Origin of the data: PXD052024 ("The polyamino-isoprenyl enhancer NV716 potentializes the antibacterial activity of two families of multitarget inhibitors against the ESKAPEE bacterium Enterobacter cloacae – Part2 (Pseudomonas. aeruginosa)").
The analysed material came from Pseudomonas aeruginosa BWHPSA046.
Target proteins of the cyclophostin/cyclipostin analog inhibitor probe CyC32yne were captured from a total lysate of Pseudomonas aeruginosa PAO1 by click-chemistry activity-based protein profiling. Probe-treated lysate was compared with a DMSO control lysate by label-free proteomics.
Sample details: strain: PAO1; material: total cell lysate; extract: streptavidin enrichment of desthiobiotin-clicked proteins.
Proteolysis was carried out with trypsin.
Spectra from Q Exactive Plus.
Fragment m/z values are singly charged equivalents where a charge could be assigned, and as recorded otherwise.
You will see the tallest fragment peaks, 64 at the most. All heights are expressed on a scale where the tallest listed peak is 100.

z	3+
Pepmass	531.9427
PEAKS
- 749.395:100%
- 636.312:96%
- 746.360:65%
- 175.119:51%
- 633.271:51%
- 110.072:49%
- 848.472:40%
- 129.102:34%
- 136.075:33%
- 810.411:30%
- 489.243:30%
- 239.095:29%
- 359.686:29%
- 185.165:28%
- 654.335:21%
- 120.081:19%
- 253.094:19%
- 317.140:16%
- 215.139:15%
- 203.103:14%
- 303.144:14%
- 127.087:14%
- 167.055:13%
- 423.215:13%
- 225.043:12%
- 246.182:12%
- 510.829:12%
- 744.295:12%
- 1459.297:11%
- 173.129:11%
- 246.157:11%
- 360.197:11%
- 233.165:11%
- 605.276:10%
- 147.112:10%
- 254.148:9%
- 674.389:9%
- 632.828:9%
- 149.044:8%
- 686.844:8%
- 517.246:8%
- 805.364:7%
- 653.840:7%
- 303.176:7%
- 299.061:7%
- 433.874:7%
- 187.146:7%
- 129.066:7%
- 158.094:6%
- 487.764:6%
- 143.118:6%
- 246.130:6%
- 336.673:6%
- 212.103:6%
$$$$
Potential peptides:
- TEHQHLVIFENAR - very strong
Chemical formula: C70H108N22O21
Theoretical neutral mass: 1592.8059 Da
Intensity explained: 54%
Cleavages seen: 8 of 12
Protein match: Polyamine aminopropyltransferase 1 (speE1, Q9X6R0)
Observed mass: 1592.806 Da
Residues the ladder does not order: T1-H5
Peaks accounted for: 110.072 imm H; 120.081 imm F; 158.094 y1-NH3; 175.119 y1; 203.103 a2; 246.157 y2; 317.140 b5++; 360.197 y3; 423.215 b7++; 489.243 y4; 605.276 a5; 633.271 b5; 636.312 y5; 746.360 b6; 749.395 y6; 848.472 y7